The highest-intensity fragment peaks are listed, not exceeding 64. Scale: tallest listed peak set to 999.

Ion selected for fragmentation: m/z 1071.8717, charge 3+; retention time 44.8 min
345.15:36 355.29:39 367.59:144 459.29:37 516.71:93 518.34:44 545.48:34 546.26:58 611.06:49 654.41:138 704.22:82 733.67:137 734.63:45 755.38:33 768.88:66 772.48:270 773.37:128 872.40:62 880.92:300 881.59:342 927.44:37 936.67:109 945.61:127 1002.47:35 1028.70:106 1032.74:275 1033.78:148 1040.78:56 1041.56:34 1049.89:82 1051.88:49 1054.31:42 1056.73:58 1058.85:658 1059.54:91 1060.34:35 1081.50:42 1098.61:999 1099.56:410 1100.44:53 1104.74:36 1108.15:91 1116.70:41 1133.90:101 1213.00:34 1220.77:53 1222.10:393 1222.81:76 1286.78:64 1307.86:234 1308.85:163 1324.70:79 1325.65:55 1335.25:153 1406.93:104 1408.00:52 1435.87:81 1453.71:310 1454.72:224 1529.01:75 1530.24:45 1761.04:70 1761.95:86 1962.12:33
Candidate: (+229.16)-DNSPEPNDPEEPQEVSSTPSDK(+229.16)K(+229.16) - very high
Intensity explained: 76% | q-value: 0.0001 | Species: Homo sapiens | Order not fixed by the main ion series: P4-E5, P6-D8, P9-E10, P12-E14, P19-D21
Peak identities:
345.15 36 b1
355.29 39 none
367.59 144 y2^2+
459.29 37 b2
516.71 93 none
518.34 44 a3
545.48 34 none
546.26 58 b3
611.06 49 y7^2+
654.41 138 y8^2+
704.22 82 y9^2+
733.67 137 y2
734.63 45 y2 isotope
755.38 33 b5-NH3
768.88 66 none
772.48 270 b5
773.37 128 b5 isotope
872.40 62 none
880.92 300 y12^2+
881.59 342 none
927.44 37 none
936.67 109 y13-H2O^2+
945.61 127 y13^2+
1002.47 35 none
1028.70 106 none
1032.74 275 y5
1033.78 148 y5 isotope
1040.78 56 none
1041.56 34 none
1049.89 82 y15-H2O^2+
1051.88 49 none
1054.31 42 none
1056.73 58 none
1058.85 658 y15^2+
1059.54 91 none
1060.34 35 none
1081.50 42 b8-NH3
1098.61 999 b8
1099.56 410 b8 isotope
1100.44 53 none
1104.74 36 none
1108.15 91 none
1116.70 41 none
1133.90 101 y6
1213.00 34 none
1220.77 53 y7
1222.10 393 y18^2+
1222.81 76 none
1286.78 64 none
1307.86 234 y8
1308.85 163 y8 isotope
1324.70 79 b10
1325.65 55 b10 isotope
1335.25 153 none
1406.93 104 y9
1408.00 52 y9 isotope
1435.87 81 none
1453.71 310 b11
1454.72 224 b11 isotope
1529.01 75 none
1530.24 45 none
1761.04 70 y12
1761.95 86 y12 isotope
1962.12 33 none

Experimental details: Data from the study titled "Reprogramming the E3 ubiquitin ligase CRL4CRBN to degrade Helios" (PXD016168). Sampled organism(s): Homo sapiens. Experimental condition: run type: fraction series; strain: Jurkat; material: cells; health: T-cell acute lymphoblastic leukemia cell line; time: 4 hours; tmt channels: vehicle (DMSO) x3, ALV1 1 µM, ALV2 1 µM; fraction: 21. Digestion was done with trypsin. Precursors were fragmented using CID; instrument: Orbitrap Fusion Lumos. Fragment m/z values are accurate only to about 0.5.